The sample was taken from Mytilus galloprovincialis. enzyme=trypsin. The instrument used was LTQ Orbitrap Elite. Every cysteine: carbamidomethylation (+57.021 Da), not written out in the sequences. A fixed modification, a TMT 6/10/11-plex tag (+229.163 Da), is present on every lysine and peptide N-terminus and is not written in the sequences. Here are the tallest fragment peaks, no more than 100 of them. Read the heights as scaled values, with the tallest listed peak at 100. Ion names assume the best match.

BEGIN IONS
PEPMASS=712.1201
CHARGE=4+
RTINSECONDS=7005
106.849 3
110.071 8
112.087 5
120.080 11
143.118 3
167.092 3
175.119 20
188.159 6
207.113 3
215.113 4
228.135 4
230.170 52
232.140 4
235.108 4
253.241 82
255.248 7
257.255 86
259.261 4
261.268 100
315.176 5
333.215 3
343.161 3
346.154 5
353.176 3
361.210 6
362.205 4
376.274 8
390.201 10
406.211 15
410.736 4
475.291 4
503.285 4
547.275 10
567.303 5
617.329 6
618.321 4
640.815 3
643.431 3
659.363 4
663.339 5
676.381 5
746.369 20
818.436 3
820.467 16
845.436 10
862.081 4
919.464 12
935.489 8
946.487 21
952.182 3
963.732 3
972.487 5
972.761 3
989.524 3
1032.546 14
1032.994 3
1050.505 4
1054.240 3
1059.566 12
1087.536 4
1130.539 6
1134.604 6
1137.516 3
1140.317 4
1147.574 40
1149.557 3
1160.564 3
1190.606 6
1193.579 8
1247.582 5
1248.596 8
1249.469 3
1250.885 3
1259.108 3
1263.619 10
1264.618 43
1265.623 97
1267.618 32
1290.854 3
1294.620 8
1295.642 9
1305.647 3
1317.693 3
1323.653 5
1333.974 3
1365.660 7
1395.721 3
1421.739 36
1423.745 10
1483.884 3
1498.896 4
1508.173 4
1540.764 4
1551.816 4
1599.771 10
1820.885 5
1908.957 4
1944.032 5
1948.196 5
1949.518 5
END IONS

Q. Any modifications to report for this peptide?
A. No reportable modification.

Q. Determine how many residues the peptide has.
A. Number of residues: 19.

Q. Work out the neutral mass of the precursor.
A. It comes to 2844.451 Da, via (m/z − 1.00728) × 4.

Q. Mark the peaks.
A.
mz,ion
175.119,y1 +R
820.467,y5
410.736,y5++
935.489,y6 +D
1050.505,y7 +D
1147.574,y8 +P
1365.660,y10 +AF
1599.771,y12 +AY
361.210,b1 +M
547.275,b3 +AD
567.303,b6++ +KDN
659.363,b8++ +IA
1551.816,b10 +YA
1130.539,y8-NH3
1032.994,b15-H2O++
333.215,a1
112.087,R-NH3 immonium
120.080,F immonium
230.170,tag ion

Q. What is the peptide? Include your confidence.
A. MADKDNIAYAFPDDGACKR [99%]

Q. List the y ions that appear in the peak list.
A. y1, y5, y6, y7, y8, y10 and y12.

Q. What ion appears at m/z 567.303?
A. mz=567.303; ion=b6++; description=the first 6 residues (MADKDN), charge 2+

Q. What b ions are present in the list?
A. b1, b3, b6, b8 and b10.

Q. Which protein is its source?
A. Ribose-phosphate pyrophosphokinase (MGAL_10B001490, A0A8B6F652), residues 205 to 223.